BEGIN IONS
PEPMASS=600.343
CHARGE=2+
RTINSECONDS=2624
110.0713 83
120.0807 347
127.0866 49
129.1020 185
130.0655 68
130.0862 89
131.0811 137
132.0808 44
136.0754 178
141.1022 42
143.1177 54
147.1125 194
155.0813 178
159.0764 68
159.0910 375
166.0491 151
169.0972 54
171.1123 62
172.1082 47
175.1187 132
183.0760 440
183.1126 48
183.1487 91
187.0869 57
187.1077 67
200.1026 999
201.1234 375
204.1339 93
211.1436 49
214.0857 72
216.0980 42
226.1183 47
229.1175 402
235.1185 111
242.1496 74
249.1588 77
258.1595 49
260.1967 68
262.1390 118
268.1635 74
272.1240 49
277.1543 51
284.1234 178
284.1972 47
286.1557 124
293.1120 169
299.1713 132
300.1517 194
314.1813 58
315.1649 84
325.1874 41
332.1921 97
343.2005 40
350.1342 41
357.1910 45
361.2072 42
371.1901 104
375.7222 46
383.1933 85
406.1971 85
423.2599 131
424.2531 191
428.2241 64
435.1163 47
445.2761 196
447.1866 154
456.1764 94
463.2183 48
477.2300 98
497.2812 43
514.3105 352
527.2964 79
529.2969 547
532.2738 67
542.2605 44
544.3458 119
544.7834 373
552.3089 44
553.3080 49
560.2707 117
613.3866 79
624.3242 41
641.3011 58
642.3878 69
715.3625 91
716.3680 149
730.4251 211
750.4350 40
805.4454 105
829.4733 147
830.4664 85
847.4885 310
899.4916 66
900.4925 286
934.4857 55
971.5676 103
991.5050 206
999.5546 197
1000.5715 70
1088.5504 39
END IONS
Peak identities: 147.11 = y1 +K | 204.13 = y2 +G | 332.19 = y3 +Q | 445.28 = y4 +L | 544.35 = y5 +V | 730.43 = y6 +W | 971.57 = y9 +AAV | 229.12 = b2 +VE | 300.15 = b3 +A | 371.19 = b4 +A | 129.10 = y1-H2O | 130.09 = y1-NH3 | 187.11 = y2-NH3 | 314.18 = y3-H2O | 315.16 = y3-NH3 | 201.12 = a2 | 242.15 = int. AAV | 272.12 = int. EAA | 299.17 = int. LQG | 357.19 = int. AVW | 527.30 = int. WVLQ | 159.09 = W immonium
Hits:
* VEAAVWVLQGK, probability 99%
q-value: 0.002 | Neutral mass: 1198.671 Da

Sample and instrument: Protease: trypsin. Setup: Q Exactive, HCD.